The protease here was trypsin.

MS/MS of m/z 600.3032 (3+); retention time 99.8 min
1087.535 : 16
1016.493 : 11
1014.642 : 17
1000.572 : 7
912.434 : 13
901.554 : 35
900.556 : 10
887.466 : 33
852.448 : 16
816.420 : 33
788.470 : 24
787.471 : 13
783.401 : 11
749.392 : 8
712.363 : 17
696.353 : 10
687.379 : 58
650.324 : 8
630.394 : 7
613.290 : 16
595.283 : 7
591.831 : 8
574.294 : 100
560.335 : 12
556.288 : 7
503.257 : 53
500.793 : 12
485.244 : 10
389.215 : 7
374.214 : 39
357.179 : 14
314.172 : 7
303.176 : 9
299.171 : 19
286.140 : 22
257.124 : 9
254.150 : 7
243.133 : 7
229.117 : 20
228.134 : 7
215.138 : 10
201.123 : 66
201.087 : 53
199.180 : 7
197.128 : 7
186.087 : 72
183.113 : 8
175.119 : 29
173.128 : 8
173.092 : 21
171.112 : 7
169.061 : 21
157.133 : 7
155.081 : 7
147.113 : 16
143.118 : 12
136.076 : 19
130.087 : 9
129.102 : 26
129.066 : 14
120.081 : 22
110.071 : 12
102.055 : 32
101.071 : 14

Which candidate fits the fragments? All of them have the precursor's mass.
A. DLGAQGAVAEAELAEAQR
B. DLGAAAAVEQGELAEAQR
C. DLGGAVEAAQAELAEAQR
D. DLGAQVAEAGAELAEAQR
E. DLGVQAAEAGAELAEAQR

Which one? A, DLGAQGAVAEAELAEAQR. Per candidate, the matched b and y ions number 18 for A, 10 for B, 11 for C, 13 for D and 11 for E.

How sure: 99%
Peak identities: 101.07 immonium Q; 102.06 immonium E; 129.07 int(GA); 143.12 int(LG-CO); 171.11 int(LG); 173.09 int(AE-CO); 175.12 y1+; 186.09 int(QG); 201.09 int(AE); 201.12 a2+; 215.14 int(EL-CO); 228.13 int(GAV); 229.12 b2+; 243.13 int(EL); 257.12 int(GAQ); 286.14 b3+; 299.17 int(GAVA); 303.18 y2+; 314.17 int(AEL); 357.18 b4+; 374.21 y3+; 485.24 b5+; 503.26 y4+; 556.29 y5-H2O+; 574.29 y5+; 595.28 b7-H2O+; 613.29 b7+; 687.38 y6+; 712.36 b8+; 783.40 b9+; 816.42 y7+; 887.47 y8+; 912.43 b10+; 1016.49 y9+; 1087.54 y10+